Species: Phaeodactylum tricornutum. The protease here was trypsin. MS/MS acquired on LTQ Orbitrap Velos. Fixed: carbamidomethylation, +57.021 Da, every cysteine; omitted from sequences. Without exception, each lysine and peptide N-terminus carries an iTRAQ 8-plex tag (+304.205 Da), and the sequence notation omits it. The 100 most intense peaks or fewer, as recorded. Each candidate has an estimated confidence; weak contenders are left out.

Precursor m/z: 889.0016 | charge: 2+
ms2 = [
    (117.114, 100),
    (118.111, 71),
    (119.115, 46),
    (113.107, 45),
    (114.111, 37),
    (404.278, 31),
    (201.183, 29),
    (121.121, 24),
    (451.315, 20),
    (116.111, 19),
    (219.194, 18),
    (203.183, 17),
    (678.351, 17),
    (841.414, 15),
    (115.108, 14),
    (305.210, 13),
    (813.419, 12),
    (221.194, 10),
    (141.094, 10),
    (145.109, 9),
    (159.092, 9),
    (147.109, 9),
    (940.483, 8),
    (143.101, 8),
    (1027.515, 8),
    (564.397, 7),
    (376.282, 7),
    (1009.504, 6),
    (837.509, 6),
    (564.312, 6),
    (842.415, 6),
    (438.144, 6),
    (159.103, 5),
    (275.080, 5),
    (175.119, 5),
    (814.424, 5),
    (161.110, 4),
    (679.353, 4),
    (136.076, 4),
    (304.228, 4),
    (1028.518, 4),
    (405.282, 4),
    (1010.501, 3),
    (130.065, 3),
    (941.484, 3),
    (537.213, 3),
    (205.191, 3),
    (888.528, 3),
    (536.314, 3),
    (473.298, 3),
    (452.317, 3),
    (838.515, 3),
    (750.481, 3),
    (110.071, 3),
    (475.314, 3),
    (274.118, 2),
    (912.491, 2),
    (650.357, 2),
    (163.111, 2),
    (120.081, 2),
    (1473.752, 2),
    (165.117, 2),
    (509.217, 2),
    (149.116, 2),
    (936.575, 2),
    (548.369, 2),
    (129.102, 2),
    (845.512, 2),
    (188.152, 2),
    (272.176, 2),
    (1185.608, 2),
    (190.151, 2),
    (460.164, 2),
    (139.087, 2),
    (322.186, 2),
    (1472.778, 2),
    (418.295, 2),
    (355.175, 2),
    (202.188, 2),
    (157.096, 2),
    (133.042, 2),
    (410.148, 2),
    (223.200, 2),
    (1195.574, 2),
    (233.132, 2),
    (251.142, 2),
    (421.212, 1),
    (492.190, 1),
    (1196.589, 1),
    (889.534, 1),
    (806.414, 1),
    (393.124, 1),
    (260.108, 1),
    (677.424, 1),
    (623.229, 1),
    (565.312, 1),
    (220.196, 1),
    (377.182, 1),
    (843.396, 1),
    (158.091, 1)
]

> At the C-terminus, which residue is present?
Lysine [K].

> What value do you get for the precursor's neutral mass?
That works out to 1775.989 Da: (m/z − 1.00728) × 2.

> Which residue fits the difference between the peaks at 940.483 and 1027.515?
The spacing of 87.032 matches serine (S), whose residue mass is 87.032.

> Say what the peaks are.
451.315 = y1, 564.397 = y2, 750.481 = y3, 837.509 = y4, 936.575 = y5, 404.278 = b1, 564.312 = b2, 678.351 = b3, 841.414 = b4, 940.483 = b5, 1027.515 = b6, 1009.504 = b6-H2O, 1195.574 = b7-H2O, 376.282 = a1, 536.314 = a2, 650.357 = a3, 813.419 = a4, 912.491 = a5, 377.182 = internal NYV, 438.144 = internal CNY, 537.213 = internal CNYV, 133.042 = immonium C(cam), 136.076 = immonium Y, 159.092 = immonium W, 305.210 = cleaved tag, 113.107 = reporter ion, 114.111 = reporter ion, 115.108 = reporter ion, 116.111 = reporter ion, 117.114 = reporter ion, 118.111 = reporter ion, 119.115 = reporter ion, 121.121 = reporter ion, 405.282 = b1 iso1, 452.317 = y1 iso1, 565.312 = b2 iso1, 679.353 = b3 iso1, 814.424 = a4 iso1, 838.515 = y4 iso1, 842.415 = b4 iso1, 941.484 = b5 iso1, 1010.501 = b6-H2O iso1, 1028.518 = b6 iso1

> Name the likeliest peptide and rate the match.
VCNYVSWIK
Chance of being right: 99%

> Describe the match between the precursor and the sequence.
The theoretical value, m/z 889.0000, yields a relative error of +1.8 ppm.